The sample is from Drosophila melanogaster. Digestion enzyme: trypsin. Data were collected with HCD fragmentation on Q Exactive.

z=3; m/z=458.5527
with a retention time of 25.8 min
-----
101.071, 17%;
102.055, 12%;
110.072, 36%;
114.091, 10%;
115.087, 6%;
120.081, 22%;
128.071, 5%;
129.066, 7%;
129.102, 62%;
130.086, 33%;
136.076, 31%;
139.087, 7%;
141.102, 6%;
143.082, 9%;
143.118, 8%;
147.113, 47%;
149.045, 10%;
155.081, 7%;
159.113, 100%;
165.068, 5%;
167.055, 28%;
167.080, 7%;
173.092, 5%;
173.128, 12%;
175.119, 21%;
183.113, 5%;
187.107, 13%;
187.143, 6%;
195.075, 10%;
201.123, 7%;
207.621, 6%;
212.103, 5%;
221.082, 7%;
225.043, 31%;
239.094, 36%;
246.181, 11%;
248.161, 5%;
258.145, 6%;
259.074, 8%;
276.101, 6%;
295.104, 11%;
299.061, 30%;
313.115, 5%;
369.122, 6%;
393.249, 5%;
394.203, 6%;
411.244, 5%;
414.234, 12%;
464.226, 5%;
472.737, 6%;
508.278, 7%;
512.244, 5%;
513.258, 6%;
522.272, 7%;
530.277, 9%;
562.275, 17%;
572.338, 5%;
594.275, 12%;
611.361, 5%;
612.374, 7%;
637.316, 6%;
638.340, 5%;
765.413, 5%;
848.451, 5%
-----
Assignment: SVM(+15.99)QM(+15.99)KEDFVK
Confidence: firm
Chemical formula: C58H96N14O20S2
Theoretical neutral mass: 1372.6367 Da
Precursor error: -0.3 ppm
Share of listed intensity explained: 44%
Backbone bonds with an ion: 7 of 10
From protein: Ribosome-recycling factor, mitochondrial (mRRF1, Q8T0M6)
Location: 87-97
Species: Drosophila melanogaster
Neutral mass: 1372.636 Da
Order not shown by the fragments: S1-V2, M3-M5
Ions assigned:
-----
101.071, 17% (immonium Q);
102.055, 12% (immonium E);
110.072, 36% (unknown);
114.091, 10% (unknown);
115.087, 6% (unknown);
120.081, 22% (immonium F);
128.071, 5% (unknown);
129.066, 7% (unknown);
129.102, 62% (y1-H2O);
130.086, 33% (y1-NH3);
136.076, 31% (unknown);
139.087, 7% (unknown);
141.102, 6% (unknown);
143.082, 9% (unknown);
143.118, 8% (unknown);
147.113, 47% (y1);
149.045, 10% (unknown);
155.081, 7% (unknown);
159.113, 100% (a2);
165.068, 5% (unknown);
167.055, 28% (unknown);
167.080, 7% (unknown);
173.092, 5% (unknown);
173.128, 12% (unknown);
175.119, 21% (unknown);
183.113, 5% (unknown);
187.107, 13% (b2);
187.143, 6% (unknown);
195.075, 10% (unknown);
201.123, 7% (unknown);
207.621, 6% (unknown);
212.103, 5% (unknown);
221.082, 7% (unknown);
225.043, 31% (unknown);
239.094, 36% (unknown);
246.181, 11% (y2);
248.161, 5% (unknown);
258.145, 6% (unknown);
259.074, 8% (unknown);
276.101, 6% (unknown);
295.104, 11% (unknown);
299.061, 30% (unknown);
313.115, 5% (unknown);
369.122, 6% (unknown);
393.249, 5% (y3);
394.203, 6% (unknown);
411.244, 5% (unknown);
414.234, 12% (unknown);
464.226, 5% (unknown);
472.737, 6% (unknown);
508.278, 7% (y4);
512.244, 5% (y8-NH3 2+);
513.258, 6% (unknown);
522.272, 7% (unknown);
530.277, 9% (unknown);
562.275, 17% (y9-CH4SO 2+);
572.338, 5% (unknown);
594.275, 12% (y9 2+);
611.361, 5% (unknown);
612.374, 7% (unknown);
637.316, 6% (y5);
638.340, 5% (unknown);
765.413, 5% (y6);
848.451, 5% (y7-CH4SO)
-----